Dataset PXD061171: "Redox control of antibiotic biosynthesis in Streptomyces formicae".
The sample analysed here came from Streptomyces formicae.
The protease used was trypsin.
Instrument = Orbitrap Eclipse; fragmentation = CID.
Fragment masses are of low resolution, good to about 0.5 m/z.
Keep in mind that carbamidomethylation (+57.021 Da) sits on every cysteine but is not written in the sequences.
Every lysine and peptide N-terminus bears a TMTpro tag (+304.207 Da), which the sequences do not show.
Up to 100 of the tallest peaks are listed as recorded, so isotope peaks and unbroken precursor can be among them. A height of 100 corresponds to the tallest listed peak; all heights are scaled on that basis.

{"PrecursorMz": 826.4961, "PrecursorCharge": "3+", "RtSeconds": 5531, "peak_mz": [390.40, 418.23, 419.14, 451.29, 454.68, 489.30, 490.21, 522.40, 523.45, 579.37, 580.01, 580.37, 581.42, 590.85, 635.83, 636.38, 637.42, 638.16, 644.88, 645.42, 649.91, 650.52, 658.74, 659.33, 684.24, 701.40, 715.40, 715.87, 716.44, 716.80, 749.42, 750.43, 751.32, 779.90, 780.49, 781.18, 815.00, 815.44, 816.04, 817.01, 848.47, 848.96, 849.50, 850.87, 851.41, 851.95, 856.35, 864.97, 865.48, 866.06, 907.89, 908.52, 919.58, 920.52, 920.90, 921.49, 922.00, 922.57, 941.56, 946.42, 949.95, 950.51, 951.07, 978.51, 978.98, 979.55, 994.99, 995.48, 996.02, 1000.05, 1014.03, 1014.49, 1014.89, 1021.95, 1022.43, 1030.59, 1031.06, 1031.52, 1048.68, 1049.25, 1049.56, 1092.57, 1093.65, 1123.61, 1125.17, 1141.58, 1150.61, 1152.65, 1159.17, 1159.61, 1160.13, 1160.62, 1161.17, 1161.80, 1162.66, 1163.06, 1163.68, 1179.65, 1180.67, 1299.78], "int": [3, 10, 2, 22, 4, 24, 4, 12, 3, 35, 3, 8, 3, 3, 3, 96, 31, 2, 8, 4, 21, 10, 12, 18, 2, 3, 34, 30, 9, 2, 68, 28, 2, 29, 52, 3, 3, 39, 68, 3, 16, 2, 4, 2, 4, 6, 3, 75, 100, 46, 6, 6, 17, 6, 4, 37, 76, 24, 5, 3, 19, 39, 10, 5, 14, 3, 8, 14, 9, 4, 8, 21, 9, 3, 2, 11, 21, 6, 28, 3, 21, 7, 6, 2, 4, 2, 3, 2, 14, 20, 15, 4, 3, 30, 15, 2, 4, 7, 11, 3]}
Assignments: 451.29 [y1 +K], 522.40 [y2 +A], 579.37 [y3 +G], 636.38 [y4 +G], 749.42 [y5 +I], 848.47 [y6 +V], 919.58 [y7 +A], 1048.68 [y8 +E], 1161.80 [y9 +I], 995.48 [y18++], 1031.06 [y19++ +A], 418.23 [b1 +I], 489.30 [b2 +A], 780.49 [b5 +PPP], 908.52 [b7 +AG], 1092.57 [b9 +LA], 1179.65 [b10 +S], 659.33 [b11++ +H], 715.40 [b12++ +I], 779.90 [b13++ +E], 815.44 [b14++ +A], 865.48 [b15++ +V], 922.00 [b16++ +I], 950.51 [b17++ +G], 978.98 [b18++ +G], 1014.49 [b19++ +A], 649.91 [y10++ or b11-H2O++], 419.14 [b1 M+1], 490.21 [b2 M+1], 523.45 [y2 M+1], 637.42 [y4 M+1], 750.43 [y5 M+1], 920.52 [y7 M+1], 1162.66 [y9 M+1]
Top hit: IAPPPAGLASHIEAVIGGAK, probability 0.99
Formula: C101[13C]14H191N25[15N]4O30; Calculated mass: 2476.4663 Da; Error: +0.1 ppm; Source protein: Beta-galactosidase (KY5_7374, A0A291QLF4); Measured neutral mass: 2476.466 Da